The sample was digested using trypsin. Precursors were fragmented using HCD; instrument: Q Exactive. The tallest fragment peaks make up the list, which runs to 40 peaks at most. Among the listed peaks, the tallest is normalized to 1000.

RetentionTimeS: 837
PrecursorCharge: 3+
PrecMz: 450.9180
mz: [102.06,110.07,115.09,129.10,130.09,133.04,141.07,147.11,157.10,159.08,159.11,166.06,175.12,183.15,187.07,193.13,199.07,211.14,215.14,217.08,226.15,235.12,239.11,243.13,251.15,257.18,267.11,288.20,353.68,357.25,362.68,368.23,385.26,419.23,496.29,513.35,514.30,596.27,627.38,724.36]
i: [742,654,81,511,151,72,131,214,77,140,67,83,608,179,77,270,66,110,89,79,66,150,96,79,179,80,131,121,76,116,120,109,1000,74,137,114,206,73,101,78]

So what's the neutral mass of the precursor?
It comes to 1349.732 Da, via (m/z − 1.00728) × 3.

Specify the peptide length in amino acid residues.
A total of 11 residues.

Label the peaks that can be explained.
m/z 175.12: y1 +R
m/z 288.20: y2 +I
m/z 385.26: y3 +P
m/z 193.13: y3^2
m/z 514.30: y4 +E
m/z 627.38: y5 +L
m/z 724.36: b6
m/z 362.68: b6^2
m/z 419.23: b7^2 +L
m/z 368.23: y3-17
m/z 496.29: y4-18
m/z 353.68: b6-18^2
m/z 183.15: internal-PI-28
m/z 199.07: internal-ES-18
m/z 211.14: internal-PI
m/z 215.14: internal-EL-28
m/z 217.08: internal-ES
m/z 239.11: internal-HE-28
m/z 243.13: internal-EL
m/z 251.15: internal-LH
m/z 267.11: internal-HE
m/z 102.06: Imm-E
m/z 110.07: Imm-H

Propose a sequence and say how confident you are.
KLHESELEPIR (almost certain, 99%)